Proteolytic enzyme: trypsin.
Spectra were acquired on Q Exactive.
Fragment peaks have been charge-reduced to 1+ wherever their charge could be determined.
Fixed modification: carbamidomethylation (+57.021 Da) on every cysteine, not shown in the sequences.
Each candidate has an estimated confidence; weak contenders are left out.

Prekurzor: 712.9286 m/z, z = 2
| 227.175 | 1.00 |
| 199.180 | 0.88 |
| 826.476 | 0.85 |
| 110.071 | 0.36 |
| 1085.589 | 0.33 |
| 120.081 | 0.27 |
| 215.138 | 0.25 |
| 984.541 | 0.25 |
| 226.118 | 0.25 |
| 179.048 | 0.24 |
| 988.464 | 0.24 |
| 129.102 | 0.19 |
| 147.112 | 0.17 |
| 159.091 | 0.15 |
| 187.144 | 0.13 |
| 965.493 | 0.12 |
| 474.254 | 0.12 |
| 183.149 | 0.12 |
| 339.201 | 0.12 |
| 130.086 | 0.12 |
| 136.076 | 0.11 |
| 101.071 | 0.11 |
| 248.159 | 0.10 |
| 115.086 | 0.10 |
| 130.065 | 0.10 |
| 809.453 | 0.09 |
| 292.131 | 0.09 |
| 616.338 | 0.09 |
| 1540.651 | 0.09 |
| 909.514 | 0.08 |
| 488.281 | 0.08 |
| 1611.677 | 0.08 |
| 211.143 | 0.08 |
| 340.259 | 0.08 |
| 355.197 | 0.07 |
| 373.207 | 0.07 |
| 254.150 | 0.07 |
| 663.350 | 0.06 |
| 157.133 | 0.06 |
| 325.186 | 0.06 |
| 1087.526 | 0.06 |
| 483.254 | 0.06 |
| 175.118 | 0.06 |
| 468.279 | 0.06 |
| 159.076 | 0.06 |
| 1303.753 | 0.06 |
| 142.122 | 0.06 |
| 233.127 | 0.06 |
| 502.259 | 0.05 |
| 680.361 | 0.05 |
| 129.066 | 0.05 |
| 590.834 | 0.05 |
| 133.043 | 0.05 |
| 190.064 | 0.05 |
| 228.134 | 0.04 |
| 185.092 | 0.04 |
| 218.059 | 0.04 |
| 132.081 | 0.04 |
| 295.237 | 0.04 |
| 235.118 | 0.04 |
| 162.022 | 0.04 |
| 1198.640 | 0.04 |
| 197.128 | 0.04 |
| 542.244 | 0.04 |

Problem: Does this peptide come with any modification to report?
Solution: No modification to report.

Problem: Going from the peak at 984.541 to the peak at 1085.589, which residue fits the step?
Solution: Gap of 101.048 observed, consistent with residue mass 101.048 for threonine (T).

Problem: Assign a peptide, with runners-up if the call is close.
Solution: LLITGTPLQNNIK
Conf.: 90%
Not ruled out: LLLTGTPLQNNLK - 5%

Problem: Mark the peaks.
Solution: 227.175 b2, 199.180 a2, 826.476 y7, 1085.589 y10, 215.138 int. IT, 984.541 y9, 129.102 y1-H2O, 147.112 y1, 187.144 int. IT-CO, 183.149 int. PL-CO, 339.201 int. PLQ, 130.086 y1-NH3, 101.071 immonium Q, 809.453 y7-NH3, 616.338 y5, 909.514 y8-H2O, 488.281 y4, 211.143 int. PL, 340.259 b3, 373.207 int. ITGT, 159.076 int. TG, 590.834 y11-H2O++, 228.134 int. NI, 197.128 int. IT-H2O